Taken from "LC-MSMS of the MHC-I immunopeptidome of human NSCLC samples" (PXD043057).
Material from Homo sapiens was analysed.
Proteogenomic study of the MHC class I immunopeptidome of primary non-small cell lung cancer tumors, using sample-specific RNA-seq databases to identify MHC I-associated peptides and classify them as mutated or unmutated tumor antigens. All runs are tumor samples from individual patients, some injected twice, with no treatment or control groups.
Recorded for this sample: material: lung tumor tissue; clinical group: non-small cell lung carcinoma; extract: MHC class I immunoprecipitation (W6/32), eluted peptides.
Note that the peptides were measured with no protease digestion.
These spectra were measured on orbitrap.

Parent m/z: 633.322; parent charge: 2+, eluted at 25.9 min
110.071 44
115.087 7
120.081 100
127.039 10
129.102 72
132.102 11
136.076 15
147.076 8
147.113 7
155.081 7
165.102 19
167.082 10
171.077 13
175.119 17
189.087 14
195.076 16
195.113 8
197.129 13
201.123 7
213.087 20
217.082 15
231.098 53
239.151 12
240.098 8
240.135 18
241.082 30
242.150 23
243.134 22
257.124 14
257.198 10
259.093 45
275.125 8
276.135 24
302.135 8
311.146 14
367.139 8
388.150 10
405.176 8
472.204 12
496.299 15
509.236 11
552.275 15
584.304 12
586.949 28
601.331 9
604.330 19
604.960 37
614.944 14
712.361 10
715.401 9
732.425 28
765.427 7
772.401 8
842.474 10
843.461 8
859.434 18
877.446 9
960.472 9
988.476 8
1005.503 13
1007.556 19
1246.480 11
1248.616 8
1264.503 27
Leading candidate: EEFQKKSEQL
Confidence: 99%
Close rivals: -
Modifications: none
Chemical formula: C55H88N14O20
Theoretical neutral mass: 1264.6299 Da
Share of listed intensity explained: 39%
Bonds covered: 5 of 9
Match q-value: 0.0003
Protein match: Guanylate-binding protein 4 (GBP4, Q96PP9)
Precursor neutral mass: 1264.629 Da
Peak assignments: immonium F (120.081), a2 (231.098), b2 (259.093), b2-H2O (241.082), y6 (732.425), y2-H2O (242.150), y2-NH3 (243.134), y8 (1007.556), y5 (604.330), b7-H2O (859.434), y1 (132.102), b3-H2O (388.150), y7-H2O (842.474), b7 (877.446), y6-NH3 (715.401), y7-NH3 (843.461), b6-H2O (772.401), internal EFQ (405.176), b8-H2O (988.476)